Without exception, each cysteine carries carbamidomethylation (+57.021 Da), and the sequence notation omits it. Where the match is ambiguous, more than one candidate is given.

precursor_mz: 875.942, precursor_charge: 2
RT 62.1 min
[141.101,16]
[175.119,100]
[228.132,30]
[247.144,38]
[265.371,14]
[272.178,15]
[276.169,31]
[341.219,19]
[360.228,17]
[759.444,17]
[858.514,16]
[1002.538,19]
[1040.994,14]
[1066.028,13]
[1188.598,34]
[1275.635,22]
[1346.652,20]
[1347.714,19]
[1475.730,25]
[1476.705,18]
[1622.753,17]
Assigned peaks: 175.119 (y1), 759.444 (y6), 1002.538 (y8), 1188.598 (y9), 1275.635 (y10), 1622.753 (y13), 276.169 (b2), 1346.652 (b11), 1475.730 (b12)
Sequence: KFEASWNELLQETR, probability 99%
PTMs: none; Elemental formula: C78H119N21O25; Matched intensity: 55%; Backbone bonds with an ion: 9 of 13; From protein: Transaldolase (tal, P9WG33); Location: 352-365; Order not fixed by the main ion series: E3-A4, N7-E8, L9-Q11

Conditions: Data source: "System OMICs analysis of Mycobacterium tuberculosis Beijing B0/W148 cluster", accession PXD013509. Source organism: Mycobacterium tuberculosis. Experimental condition: material: cells; medium: Middlebrook 7H9 with OADC; extract: whole-cell lysate, in-gel trypsin digest. The digestion used trypsin. Instrument of acquisition: Q Exactive.